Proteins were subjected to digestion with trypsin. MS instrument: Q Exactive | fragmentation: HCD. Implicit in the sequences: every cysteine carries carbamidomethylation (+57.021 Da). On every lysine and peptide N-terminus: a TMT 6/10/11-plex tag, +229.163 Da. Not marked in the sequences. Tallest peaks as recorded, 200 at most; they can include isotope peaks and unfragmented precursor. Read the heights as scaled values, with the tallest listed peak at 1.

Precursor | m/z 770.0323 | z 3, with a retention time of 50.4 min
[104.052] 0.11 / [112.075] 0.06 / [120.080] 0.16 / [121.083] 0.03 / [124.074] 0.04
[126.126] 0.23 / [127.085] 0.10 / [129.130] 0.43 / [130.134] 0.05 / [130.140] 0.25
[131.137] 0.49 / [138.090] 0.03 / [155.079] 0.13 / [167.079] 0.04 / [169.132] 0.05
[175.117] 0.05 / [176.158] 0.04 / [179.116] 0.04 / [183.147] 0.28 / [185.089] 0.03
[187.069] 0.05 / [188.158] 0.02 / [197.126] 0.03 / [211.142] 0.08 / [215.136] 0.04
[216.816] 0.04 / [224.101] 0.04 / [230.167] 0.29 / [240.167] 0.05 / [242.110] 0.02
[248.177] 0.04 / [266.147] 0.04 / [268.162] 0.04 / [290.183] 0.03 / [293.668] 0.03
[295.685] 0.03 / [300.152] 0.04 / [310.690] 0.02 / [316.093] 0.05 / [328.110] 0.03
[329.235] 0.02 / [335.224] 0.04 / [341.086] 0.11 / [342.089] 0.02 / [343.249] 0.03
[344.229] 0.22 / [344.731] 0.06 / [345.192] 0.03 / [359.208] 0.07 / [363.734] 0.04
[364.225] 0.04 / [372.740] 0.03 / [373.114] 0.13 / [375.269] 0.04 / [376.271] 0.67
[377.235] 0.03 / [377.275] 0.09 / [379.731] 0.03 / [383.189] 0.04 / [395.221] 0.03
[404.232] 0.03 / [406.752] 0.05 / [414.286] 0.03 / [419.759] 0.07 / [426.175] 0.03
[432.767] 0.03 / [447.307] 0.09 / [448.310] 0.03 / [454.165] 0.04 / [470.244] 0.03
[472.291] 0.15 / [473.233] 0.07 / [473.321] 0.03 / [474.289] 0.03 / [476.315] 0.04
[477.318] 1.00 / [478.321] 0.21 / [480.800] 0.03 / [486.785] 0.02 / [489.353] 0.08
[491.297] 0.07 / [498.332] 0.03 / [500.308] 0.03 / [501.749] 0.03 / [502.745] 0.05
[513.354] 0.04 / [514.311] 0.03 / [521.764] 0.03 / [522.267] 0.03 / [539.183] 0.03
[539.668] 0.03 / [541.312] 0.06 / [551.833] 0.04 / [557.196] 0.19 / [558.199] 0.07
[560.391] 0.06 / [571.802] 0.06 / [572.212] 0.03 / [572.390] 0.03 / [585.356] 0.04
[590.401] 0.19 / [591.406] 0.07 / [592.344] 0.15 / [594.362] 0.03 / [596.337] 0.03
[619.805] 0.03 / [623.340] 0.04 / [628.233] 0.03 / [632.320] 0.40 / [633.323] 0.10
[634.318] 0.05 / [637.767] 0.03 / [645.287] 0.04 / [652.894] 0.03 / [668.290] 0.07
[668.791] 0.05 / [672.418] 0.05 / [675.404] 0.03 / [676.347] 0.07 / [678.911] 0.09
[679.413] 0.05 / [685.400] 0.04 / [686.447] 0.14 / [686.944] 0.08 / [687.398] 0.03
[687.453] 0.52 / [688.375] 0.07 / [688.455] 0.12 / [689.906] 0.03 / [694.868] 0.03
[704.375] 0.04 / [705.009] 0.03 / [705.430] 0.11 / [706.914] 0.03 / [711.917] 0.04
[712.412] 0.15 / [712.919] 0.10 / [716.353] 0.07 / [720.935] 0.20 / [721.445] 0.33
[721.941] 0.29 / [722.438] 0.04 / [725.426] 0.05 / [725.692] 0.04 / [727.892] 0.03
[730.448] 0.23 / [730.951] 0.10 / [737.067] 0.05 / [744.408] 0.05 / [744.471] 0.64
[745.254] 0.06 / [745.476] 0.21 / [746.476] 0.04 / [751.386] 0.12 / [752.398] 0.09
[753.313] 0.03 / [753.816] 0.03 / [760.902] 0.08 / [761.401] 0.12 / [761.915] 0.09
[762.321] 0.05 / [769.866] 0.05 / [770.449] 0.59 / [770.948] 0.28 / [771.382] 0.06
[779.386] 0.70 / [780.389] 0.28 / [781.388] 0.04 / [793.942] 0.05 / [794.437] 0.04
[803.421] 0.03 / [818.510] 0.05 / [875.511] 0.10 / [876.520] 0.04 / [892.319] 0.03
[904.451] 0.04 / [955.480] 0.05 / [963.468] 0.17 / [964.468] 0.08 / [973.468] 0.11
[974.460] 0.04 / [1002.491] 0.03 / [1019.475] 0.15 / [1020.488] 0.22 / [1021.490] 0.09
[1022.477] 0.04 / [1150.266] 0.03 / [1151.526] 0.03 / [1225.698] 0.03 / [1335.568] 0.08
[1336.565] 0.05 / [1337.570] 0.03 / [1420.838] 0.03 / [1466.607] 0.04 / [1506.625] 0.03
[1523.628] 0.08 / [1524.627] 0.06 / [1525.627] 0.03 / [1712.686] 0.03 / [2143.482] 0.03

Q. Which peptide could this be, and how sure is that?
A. EICFPSGMS(+79.97)DMGPITK, very strong, 98%

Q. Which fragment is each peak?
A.
mz,ion
104.052,M immonium
120.080,F immonium
121.083,F immonium 13C
126.126,tag reporter
127.085,internal GP-CO
129.130,tag reporter
130.134,tag reporter
130.140,tag reporter
131.137,tag reporter
155.079,internal GP
167.079,internal PS-H2O
183.147,internal PI-CO
185.089,internal PS
197.126,internal IT-H2O
211.142,internal PI
215.136,internal IT
224.101,internal PSG-H2O
230.167,tag ion
242.110,internal PSG
268.162,internal GPI
335.224,y4-H2O^2
344.229,y4^2
344.731,y4^2 13C
359.208,b1
363.734,y5-H2O^2
364.225,y5-NH3^2
372.740,y5^2
376.271,y1
377.275,y1 13C
472.291,b2
477.318,y2
478.321,y2 13C
572.390,y3-H2O
590.401,y3
591.406,y3 13C
632.320,b3
633.323,b3 13C
687.453,y4
688.455,y4 13C
716.353,y12-H3PO4^2
744.471,y5
745.476,y5 13C
746.476,y5 13C2
779.386,b4
780.389,b4 13C
781.388,b4 13C2
875.511,y6
876.520,y6 13C
963.468,b6
964.468,b6 13C
1020.488,b7
1021.490,b7 13C
1151.526,b8
1335.568,b10-H3PO4
1336.565,b10-H3PO4 13C
1337.570,b10-H3PO4 13C2
1466.607,b11-H3PO4
1523.628,b12-H3PO4
1524.627,b12-H3PO4 13C
1525.627,b12-H3PO4 13C2

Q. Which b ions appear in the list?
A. b1, b2, b3, b4, b6, b7 and b8.

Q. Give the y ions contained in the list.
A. y1, y2, y3, y4, y5 and y6.